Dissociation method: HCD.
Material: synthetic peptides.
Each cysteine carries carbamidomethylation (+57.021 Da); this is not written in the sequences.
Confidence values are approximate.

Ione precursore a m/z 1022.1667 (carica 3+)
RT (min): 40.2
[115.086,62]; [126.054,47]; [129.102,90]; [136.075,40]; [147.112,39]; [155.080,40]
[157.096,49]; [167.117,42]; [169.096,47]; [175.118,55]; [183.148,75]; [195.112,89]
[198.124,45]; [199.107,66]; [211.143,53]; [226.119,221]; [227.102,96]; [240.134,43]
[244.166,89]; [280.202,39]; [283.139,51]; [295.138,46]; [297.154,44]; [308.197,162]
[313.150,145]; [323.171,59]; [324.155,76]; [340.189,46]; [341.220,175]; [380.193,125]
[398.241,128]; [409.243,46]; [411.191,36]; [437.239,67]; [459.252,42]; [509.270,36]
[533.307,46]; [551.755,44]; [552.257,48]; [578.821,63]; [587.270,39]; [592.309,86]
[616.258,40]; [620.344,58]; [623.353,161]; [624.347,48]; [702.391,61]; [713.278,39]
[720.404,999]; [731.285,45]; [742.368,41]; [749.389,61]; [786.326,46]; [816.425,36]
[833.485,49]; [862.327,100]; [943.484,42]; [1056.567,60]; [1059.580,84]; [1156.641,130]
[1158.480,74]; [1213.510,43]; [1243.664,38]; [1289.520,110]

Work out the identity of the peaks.
147.112 → y1 +K
244.166 → y2 +P
341.220 → y3 +P
398.241 → y4 +G
623.353 → y6 +PQ
720.404 → y7 +P
833.485 → y8 +I
1059.580 → y10 +PE
1156.641 → y11 +P
578.821 → y11^2
1243.664 → y12 +S
616.258 → b6
731.285 → b7 +D
862.327 → b8 +M
1158.480 → b12
1289.520 → b13 +M
129.102 → y1-H2O
509.270 → y5-NH3
169.096 → b2-NH3
226.119 → b3-NH3
713.278 → b7-H2O
155.080 → int(GP)
167.117 → int(PP-CO)
183.148 → int(PL-CO)
195.112 → int(PP)
199.107 → int(PE-CO)
211.143 → int(PL)
227.102 → int(PE)
240.134 → int(PAA)
283.139 → int(PQG)
295.138 → int(PQS-H2O)
297.154 → int(PAAG)
308.197 → int(PPL)
313.150 → int(PQS)
323.171 → int(PPQ)
324.155 → int(PPE)
340.189 → int(PEI)
380.193 → int(PPQG)
411.191 → int(SPPE)
437.239 → int(PPEI)
533.307 → int(PPLPQ)
620.344 → int(PPLPQS)

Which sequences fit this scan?
  KGGEDEDMPAAGMPPLPQSPPEIPPQGPPK, probability 99%

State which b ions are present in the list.
b6, b7, b8, b12 and b13.

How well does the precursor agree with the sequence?
m/z calculated: 1022.1633. Resulting error: +3.3 ppm.

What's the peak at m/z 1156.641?
The peak at m/z 1156.641 comes from y11, that is, the last 11 residues (PPEIPPQGPPK), charge 1+.

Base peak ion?
The m/z 720.404 peak is y7, meaning the last 7 residues (PPQGPPK), charge 1+.